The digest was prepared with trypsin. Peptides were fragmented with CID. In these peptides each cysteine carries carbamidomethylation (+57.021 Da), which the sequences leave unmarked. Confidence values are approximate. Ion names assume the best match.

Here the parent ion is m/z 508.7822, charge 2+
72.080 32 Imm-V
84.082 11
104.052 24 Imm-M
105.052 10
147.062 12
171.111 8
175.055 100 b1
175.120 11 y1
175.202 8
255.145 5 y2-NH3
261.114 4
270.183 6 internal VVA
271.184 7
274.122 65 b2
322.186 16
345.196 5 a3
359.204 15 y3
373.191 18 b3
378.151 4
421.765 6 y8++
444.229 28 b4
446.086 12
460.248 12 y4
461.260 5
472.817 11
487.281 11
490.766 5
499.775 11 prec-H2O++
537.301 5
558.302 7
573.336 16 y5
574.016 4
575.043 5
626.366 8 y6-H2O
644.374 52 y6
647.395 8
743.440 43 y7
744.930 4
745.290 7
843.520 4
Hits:
* [Carbamyl]-MVVALTSPR (0.90)
Calculated mass: 1015.5485 Da; Explained intensity: 73%; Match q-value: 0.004; Precursor neutral mass: 1015.550 Da